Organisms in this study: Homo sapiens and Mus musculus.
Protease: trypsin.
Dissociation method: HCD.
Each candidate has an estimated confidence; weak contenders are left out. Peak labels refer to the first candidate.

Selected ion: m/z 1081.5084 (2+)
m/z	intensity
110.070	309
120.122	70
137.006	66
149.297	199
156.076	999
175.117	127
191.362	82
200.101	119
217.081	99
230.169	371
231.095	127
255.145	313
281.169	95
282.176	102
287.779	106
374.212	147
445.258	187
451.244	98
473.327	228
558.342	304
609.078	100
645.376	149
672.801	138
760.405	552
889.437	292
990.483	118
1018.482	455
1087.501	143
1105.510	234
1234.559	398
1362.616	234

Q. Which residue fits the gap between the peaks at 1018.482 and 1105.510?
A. Observed difference: 87.028. Matching residue: serine (S). Residue mass: 87.032.

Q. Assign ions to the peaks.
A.
y1 156.076
y2 255.145
b2 445.258
b3 558.342
b4 645.376
b5 760.405
b6 889.437
b7 1018.482
b8 1105.510
b9 1234.559
b10 1362.616
b8-H2O 1087.501
a7 990.483
internal-QA 200.101
internal-ES 217.081
internal-TE 231.095
imm(H) 110.070
whole tag 230.169

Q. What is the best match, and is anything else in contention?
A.
#1 [TMT6plex]-TNISDEESEQATEMLVH	99%